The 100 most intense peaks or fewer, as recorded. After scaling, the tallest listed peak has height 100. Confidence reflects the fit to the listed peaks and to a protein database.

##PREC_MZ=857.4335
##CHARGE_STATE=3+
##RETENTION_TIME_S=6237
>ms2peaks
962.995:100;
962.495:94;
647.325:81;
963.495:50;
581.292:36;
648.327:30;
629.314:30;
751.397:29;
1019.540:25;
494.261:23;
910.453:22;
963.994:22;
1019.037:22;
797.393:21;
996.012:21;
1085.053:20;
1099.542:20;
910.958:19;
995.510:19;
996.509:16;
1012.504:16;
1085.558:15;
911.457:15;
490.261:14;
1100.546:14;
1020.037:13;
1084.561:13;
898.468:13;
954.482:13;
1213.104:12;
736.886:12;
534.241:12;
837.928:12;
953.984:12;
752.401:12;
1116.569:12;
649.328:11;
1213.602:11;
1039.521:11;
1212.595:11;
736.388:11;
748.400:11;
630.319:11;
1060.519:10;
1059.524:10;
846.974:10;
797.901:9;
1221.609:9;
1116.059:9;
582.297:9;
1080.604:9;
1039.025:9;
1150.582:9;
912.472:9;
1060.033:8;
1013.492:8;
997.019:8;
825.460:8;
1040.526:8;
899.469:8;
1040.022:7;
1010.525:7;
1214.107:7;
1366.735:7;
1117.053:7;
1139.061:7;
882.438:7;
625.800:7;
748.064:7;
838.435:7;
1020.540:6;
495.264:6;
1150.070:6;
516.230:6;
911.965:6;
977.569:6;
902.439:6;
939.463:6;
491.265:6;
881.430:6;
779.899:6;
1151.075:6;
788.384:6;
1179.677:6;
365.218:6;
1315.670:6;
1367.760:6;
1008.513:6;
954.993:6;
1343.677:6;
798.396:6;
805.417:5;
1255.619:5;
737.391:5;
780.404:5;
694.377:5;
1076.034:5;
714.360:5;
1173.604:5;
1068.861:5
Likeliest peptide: GTLMMIPANTLTAGVSNFGISEFAK [almost certain, 99%]
Modified residues: none; Formula: C114H184N28O35S2; Theoretical neutral mass: 2569.2920 Da; Precursor error: -5.2 ppm; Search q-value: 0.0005
Peak identities:
  365.22 y3
  494.26 y4
  581.29 y5
  694.38 y6
  751.40 y7
  898.47 y8
  1012.50 y9
  1099.54 y10
  714.36 y14++
  962.50 y19++
  1019.04 y20++
  1084.56 y21++
  1150.07 y22++
  838.44 y24+++
  534.24 b5
  647.33 b6
  1315.67 b13
  953.98 y19-NH3++
  1010.53 y20-NH3++
  1076.03 y21-NH3++
  516.23 b5-H2O
  629.31 b6-H2O
  495.26 y4 isotope
  582.30 y5 isotope
  630.32 b6-H2O isotope
  648.33 b6 isotope
  649.33 b6 2nd isotope
  752.40 y7 isotope
  899.47 y8 isotope
  954.48 y19-NH3++ isotope
  963.00 y19++ isotope
  963.50 y19++ 2nd isotope
  963.99 y19++ 3rd isotope
  1019.54 y20++ isotope
  1020.04 y20++ 2nd isotope
  1020.54 y20++ 3rd isotope
  1085.05 y21++ isotope
  1085.56 y21++ 2nd isotope
  1100.55 y10 isotope

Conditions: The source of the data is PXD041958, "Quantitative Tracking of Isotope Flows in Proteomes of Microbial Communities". Experimental condition: organism: acid mine drainage microbial community; material: biofilm; time: time point 0; setting: laboratory bioreactor, 40 °C, aerobic. Peptides were produced with trypsin as the protease. The instrument was LTQ Orbitrap Velos, and the fragmentation method was CID.